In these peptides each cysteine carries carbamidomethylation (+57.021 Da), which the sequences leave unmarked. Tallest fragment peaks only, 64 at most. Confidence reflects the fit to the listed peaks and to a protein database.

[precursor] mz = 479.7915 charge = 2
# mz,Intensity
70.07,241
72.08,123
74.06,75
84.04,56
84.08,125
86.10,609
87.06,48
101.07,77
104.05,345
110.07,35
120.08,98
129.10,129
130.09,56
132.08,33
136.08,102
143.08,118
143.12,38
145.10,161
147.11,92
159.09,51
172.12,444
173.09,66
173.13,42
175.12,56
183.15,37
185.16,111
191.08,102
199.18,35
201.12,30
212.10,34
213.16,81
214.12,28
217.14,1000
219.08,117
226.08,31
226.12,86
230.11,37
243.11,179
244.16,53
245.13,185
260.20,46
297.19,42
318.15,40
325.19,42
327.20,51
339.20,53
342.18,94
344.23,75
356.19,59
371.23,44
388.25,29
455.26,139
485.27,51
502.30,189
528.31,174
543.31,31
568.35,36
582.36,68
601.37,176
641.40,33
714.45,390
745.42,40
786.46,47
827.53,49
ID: MILVNQIK
How sure: 99%
Calculated monoisotopic mass: 957.5681 Da; Bonds covered: 7 of 7; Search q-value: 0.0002; Neutral mass: 957.568 Da; Stretches of unproven order: none
Ion assignments: V immonium at 72.08; Q-NH3 immonium at 84.04; K-NH3 immonium at 84.08; L/I immonium at 86.10; N immonium at 87.06; Q immonium at 101.07; M immonium at 104.05; y1-H2O at 129.10; y1-NH3 at 130.09; y1 at 147.11; int(LV-CO) at 185.16; int(LV) at 213.16; int(VN) at 214.12; a2 at 217.14; int(NQ) at 243.11; b2 at 245.13; y2 at 260.20; int(LVN) at 327.20; int(VNQ) at 342.18; int(NQI) at 356.19; y3-NH3 at 371.23; y3 at 388.25; int(LVNQ) at 455.26; y4-NH3 at 485.27; y4 at 502.30; y5 at 601.37; y6 at 714.45; y7 at 827.53

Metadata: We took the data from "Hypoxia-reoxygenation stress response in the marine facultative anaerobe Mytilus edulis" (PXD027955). Species: Mytilus edulis. Proteolysis was carried out with trypsin. The mass spectrometer was Q Exactive.